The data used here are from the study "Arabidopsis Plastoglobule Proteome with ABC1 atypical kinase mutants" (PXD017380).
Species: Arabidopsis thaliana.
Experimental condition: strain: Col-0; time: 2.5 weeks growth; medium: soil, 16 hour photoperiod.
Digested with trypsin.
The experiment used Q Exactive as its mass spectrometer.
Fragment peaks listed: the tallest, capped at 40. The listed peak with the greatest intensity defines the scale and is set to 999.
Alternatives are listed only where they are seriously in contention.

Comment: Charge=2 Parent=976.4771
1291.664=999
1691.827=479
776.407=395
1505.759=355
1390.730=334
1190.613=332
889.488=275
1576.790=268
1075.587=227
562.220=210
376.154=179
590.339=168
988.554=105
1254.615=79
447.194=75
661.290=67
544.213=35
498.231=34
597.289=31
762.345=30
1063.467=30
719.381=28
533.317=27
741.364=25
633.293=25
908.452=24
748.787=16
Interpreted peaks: 1291.66 y12, 1691.83 y16, 776.41 y7, 1505.76 y14, 1390.73 y13, 1190.61 y11, 889.49 y8, 1576.79 y15, 1075.59 y10, 562.22 b5, 376.15 b3, 590.34 y5, 988.55 y9, 447.19 b4, 661.29 b6, 544.21 b5-H2O, 597.29 b6-CH4SO, 762.35 b7, 1063.47 b10, 719.38 y6, 533.32 y4, 633.29 a6
Rank 1: M[Oxidation]LDADVTDSVIGEGC[Propionamide]VIK
How sure: moderate, 70%
Neutral mass: 1950.940 Da